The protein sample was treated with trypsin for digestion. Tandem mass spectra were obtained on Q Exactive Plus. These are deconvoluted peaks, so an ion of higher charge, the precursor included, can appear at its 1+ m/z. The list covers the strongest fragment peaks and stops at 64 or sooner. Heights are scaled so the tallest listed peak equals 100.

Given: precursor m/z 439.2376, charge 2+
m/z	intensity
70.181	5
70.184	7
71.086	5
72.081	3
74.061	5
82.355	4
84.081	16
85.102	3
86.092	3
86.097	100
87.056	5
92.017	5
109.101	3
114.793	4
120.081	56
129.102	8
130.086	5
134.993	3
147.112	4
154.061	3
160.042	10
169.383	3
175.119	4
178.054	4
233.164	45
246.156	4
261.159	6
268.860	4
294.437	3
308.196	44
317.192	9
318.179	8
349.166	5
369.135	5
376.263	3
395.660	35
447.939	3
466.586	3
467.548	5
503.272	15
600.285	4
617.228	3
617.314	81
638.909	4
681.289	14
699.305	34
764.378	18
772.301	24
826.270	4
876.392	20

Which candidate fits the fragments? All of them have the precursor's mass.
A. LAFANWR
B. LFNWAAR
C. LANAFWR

B: LFNWAAR.

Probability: 0.99
Matched peaks:
175.119 y(1)
246.156 y(2)
317.192 y(3)
503.272 y(4)
617.314 y(5)
764.378 y(6)
261.159 b(2)
600.285 y(5)-NH3
233.164 a(2)
86.097 imm L/I
87.056 imm N
120.081 imm F